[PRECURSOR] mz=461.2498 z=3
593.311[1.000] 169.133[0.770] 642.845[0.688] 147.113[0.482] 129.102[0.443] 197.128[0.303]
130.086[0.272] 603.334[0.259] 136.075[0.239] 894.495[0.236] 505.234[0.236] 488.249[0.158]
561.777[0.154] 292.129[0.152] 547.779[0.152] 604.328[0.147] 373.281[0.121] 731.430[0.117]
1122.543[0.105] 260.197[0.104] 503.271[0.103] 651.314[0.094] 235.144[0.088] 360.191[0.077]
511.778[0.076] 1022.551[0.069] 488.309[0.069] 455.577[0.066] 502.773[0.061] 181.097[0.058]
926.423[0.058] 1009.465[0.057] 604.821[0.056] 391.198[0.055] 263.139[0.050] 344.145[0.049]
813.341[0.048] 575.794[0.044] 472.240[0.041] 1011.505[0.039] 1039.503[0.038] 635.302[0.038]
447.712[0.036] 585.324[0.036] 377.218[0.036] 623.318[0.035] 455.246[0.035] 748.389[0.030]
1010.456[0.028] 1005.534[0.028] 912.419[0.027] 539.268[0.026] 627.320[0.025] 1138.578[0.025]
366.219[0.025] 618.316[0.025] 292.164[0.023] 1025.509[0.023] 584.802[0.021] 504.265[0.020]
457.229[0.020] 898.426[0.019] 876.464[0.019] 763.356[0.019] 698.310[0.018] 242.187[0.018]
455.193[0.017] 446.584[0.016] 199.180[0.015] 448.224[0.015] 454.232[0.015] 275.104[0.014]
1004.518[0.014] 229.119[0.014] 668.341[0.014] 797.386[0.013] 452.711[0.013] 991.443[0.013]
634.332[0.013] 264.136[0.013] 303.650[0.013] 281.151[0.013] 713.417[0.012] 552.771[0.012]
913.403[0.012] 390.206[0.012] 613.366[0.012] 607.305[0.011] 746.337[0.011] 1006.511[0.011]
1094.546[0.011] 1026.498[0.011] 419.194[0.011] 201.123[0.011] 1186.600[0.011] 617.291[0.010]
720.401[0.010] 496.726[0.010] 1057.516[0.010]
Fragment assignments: y1 +K at 147.113 | y2 +L at 260.197 | y3 +L at 373.281 | y4 +D at 488.309 | y5 +D at 603.334 | y6 +K at 731.430 | y6 2+ at 366.219 | y7 +Y at 894.495 | y8 +Q at 1022.551 | y8 2+ at 511.778 | y9 2+ +Y at 593.311 | y10 2+ +V at 642.845 | b2 +PV at 197.128 | b3 +Y at 360.191 | b4 +Q at 488.249 | b5 +Y at 651.314 | b6 2+ +K at 390.206 | b8 +DD at 1009.465 | b8 2+ at 505.234 | b9 +L at 1122.543 | b9 2+ at 561.777 | b10 2+ +L at 618.316 | y1-H2O at 129.102 | y1-NH3 at 130.086 | y2-H2O at 242.187 | y5-H2O at 585.324 | y6-H2O at 713.417 | y8-NH3 at 1005.534 | y8-H2O 2+ at 502.773 | y8-NH3 2+ at 503.271 | y9-NH3 2+ at 584.802 | y10-NH3 2+ at 634.332 | b8-H2O at 991.443 | b8-NH3 2+ at 496.726 | b9-H2O 2+ at 552.771 | a2 at 169.133 | a5 at 623.318 | a9 at 1094.546 | precursor-H2O 3+ at 455.246 | precursor-NH3 3+ at 455.577 | int. DL-CO at 201.123 | int. DL at 229.119 | int. VY-CO at 235.144 | int. VY at 263.139 | int. YQ-CO at 264.136 | int. YQ at 292.129 | int. YK at 292.164 | int. DDL at 344.145 | int. VYQ at 391.198 | int. YQY at 455.193 | int. DDLL at 457.229 | int. KDDL at 472.240 | imm Y at 136.075
Peptide call: PVYQYKDDLLK
How sure: very strong
Other contenders: n/a
Mods: none; Formula: C65H100N14O19; Precursor error: -1.0 ppm; Matched intensity: 85%; Bond coverage: 10 of 10; Protein match: Pre-mRNA-splicing factor ATP-dependent RNA helicase-like protein cdc28 (cdc28, Q10752); Location: 419-429; Species: Schizosaccharomyces pombe; Peptide ends: one end was not made by the enzyme; Order taken from the database: none

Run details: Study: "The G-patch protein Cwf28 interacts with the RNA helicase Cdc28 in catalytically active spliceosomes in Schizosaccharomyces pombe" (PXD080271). Sample species: Schizosaccharomyces pombe. The study asks which proteins associate with the essential fission yeast G-patch protein Cwf28, to place it within the spliceosome. Native Cwf28-containing complexes were isolated by tandem affinity purification from a TAP-tagged strain and identified by LC-MS/MS. Two biological replicates were each measured in technical duplicate, with no control pulldown. The protein sample was treated with trypsin for digestion. The instrument in this experiment was LTQ Orbitrap Elite; ions were fragmented by HCD.